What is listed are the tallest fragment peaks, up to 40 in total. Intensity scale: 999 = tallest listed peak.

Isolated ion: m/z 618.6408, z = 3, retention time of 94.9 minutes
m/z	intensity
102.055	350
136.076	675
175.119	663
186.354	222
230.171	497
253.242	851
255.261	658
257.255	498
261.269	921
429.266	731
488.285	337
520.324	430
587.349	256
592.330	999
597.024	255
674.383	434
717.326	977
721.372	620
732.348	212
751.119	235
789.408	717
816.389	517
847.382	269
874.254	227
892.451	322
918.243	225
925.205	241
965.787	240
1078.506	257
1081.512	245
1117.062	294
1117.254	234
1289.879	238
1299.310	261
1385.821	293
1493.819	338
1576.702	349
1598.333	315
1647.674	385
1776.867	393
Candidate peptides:
1) (+229.16)-AQYEESQDSVEALR (very high, 99%)
Formula: C75[13C]4H125N20[15N]O30
Calculated mass: 1852.9006 Da
Precursor mass error: -0.0 ppm
Backbone bonds with an ion: 8 of 13
Residues the ladder does not order: A1-Q2, E5-Q7, E11-L13
Peaks accounted for: 175.119 (y1+) | 488.285 (y4+) | 587.349 (y5+) | 674.383 (y6+) | 789.408 (y7+) | 429.266 (b2+) | 592.330 (b3+) | 721.372 (b4+) | 102.055 (immonium E) | 136.076 (immonium Y) | 230.171 (intact tag)

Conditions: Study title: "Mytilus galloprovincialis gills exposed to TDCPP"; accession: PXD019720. The sample derives from Mytilus galloprovincialis. Experimental condition: run type: fraction series; material: gills; mixed conditions: control, solvent control (acetone) and TDCPP 10 µg/L at 7 and 28 days; extract: high pH reversed-phase peptide fraction; fraction: fraction 1. For digestion, trypsin was used. Data acquired on LTQ Orbitrap Elite.